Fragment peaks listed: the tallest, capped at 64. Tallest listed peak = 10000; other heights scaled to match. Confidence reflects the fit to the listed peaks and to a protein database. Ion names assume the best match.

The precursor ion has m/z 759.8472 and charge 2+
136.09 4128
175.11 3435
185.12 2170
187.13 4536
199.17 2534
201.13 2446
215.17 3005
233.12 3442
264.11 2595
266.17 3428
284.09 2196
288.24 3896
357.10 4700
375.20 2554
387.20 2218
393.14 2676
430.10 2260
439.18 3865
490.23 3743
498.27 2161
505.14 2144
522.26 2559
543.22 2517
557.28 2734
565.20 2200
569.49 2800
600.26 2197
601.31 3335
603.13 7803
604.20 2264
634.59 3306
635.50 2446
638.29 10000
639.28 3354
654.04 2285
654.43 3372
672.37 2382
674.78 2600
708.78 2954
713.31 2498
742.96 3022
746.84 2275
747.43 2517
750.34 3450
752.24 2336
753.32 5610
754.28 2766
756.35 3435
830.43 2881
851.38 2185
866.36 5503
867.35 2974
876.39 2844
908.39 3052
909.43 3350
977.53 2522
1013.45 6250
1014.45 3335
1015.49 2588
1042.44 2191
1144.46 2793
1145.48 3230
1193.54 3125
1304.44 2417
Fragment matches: 638.29: y5; 1013.45: y8; 753.32: y6; 866.36: y7; 357.10: b3-H2O; 187.13: a2; 288.24: y2-H2O; 750.34: p-H2O²⁺; 175.11: y1; 639.28: y5 isotope; 1014.45: y8 isotope; 215.17: b2; 867.35: y7 isotope; 1144.46: y9; 754.28: y6 isotope; 375.20: b3; 1304.44: y10; 498.27: y8-H2O²⁺
Hits:
  LTC[Carbamidomethyl]MFIDQGFMR (confidence 0.99)
Modified residues: carbamidomethylation on C3 | Monoisotopic mass: 1517.6829 Da | Mass error: -2.0 ppm | Matched intensity: 36% | Bond coverage: 7 of 11 | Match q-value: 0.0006 | Observed mass: 1517.680 Da

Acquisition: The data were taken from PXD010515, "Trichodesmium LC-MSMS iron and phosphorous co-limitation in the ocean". Sample source (organism): Trichodesmium erythraeum IMS101. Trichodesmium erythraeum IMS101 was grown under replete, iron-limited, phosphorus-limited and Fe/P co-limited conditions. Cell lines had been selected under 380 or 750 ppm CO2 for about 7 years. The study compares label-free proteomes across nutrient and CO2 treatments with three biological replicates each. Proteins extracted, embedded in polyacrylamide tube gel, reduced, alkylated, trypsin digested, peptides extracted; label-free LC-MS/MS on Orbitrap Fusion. Sample details: strain: IMS101. The peptides result from digestion with trypsin. The experiment used Orbitrap Fusion as its mass spectrometer. MS2 resolution: low (0.5 m/z tolerance).